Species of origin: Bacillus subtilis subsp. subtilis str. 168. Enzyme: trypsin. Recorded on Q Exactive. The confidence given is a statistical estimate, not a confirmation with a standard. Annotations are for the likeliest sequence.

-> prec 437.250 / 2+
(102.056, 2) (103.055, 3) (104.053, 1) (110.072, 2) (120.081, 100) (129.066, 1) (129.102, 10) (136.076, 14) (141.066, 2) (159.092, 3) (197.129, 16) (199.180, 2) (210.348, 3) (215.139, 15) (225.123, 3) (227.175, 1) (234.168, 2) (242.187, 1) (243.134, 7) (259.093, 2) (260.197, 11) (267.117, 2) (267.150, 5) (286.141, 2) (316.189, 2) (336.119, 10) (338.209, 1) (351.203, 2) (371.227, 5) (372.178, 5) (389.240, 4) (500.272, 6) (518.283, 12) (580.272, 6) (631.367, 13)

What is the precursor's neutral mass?
Subtract 1.00728 from the m/z and multiply the result by 2: 872.485 Da.

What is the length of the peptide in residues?
Length: 7 residues.

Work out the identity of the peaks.
  102.056 a1
  129.102 y1-18
  215.139 a2
  225.123 b2-18
  242.187 y2-18
  243.134 b2
  260.197 y2
  316.189 y5^2+
  338.209 b3-18
  371.227 y3-18
  372.178 internal-LEE
  389.240 y3
  500.272 y4-18
  518.283 y4
  631.367 y5

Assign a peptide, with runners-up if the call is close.
ELLEELK, very likely; else ELIEELK, long shot; else EILEEIK, long shot

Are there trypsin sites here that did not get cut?
Missed sites: 0.

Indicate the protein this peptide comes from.
Nucleotide-binding protein YvcJ (yvcJ, O06973), residues 132 to 138.